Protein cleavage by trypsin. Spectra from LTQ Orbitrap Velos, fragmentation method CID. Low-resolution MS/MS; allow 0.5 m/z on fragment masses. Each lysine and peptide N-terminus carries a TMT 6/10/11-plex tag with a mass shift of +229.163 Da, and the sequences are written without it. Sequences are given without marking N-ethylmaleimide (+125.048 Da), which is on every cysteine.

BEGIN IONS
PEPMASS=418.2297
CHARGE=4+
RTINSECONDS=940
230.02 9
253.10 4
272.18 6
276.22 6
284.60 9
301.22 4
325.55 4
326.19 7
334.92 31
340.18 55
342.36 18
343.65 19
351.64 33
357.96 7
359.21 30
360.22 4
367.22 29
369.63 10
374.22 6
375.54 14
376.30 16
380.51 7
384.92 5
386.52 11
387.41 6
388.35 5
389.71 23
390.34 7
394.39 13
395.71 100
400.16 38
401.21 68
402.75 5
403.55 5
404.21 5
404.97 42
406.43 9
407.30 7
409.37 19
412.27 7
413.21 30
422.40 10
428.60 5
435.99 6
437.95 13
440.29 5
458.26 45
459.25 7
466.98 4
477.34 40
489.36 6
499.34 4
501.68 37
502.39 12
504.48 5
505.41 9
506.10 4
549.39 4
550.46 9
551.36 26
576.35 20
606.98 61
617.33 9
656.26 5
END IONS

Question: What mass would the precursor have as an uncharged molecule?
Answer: The calculation (m/z − 1.00728) × 4 returns 1668.890 Da.

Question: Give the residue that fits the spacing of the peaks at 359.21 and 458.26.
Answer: Delta = 99.05; match: valine (V) (residue mass 99.07).

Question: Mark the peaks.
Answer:
272.18 → y2 +PR
359.21 → y3 +S
458.26 → y4 +V
334.92 → y6 2+ +PL
477.34 → y8 2+ +GC
501.68 → b6 2+
550.46 → b7 2+ +P
606.98 → b8 2+ +L
404.97 → b8 3+
360.22 → y3 isotope
459.25 → y4 isotope

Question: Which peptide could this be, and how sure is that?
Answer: RGHHGCPLVSPR [0.95]

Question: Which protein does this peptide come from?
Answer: Protein ABHD15 (Abhd15, Q5F2F2), residues 185 to 196.